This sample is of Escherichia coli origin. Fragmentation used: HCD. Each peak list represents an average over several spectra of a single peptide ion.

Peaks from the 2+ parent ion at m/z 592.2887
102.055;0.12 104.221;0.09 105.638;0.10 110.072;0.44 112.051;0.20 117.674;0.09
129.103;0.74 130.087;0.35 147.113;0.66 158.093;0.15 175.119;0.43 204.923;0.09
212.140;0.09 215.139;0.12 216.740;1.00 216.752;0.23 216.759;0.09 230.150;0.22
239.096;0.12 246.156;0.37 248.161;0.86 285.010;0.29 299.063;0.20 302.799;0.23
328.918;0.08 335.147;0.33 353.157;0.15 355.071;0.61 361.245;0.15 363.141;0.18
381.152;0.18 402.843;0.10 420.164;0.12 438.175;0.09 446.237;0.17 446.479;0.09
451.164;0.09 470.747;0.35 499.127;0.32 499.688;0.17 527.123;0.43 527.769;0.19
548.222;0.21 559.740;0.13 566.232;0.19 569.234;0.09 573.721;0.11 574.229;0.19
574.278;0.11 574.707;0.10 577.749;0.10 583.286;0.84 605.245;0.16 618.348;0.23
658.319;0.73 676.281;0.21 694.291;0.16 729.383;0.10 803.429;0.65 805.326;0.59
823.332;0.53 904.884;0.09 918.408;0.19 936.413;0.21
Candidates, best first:
1. EGGHGQGAEITK (confidence 99%)
Calculated mass: 1182.5629 Da | Bonds covered: 9 of 11
Fragment ions:
ion	m/z
y_1+ +K	147.113
y_2+ +T	248.161
y_3+ +I	361.245
y_6+ +GAE	618.348
y_8+ +GQ	803.429
y_9++ +H	470.747
y_11++ +GG	527.769
b_4+	381.152
b_5+ +G	438.175
b_6+ +Q	566.232
b_8+ +GA	694.291
b_9+ +E	823.332
b_10+ +I	936.413
y_1-H2O+	129.103
y_1-NH3+	130.087
y_2-H2O+	230.150
y_7-NH3+	729.383
b_4-H2O+	363.141
b_5-H2O+	420.164
b_6-H2O+	548.222
b_7-H2O+	605.245
b_8-H2O+	676.281
b_9-H2O+	805.326
b_10-H2O+	918.408
a_1+	102.055
a_4+	353.157
prec-H2O++	583.286
int. IT	215.139
immonium H	110.072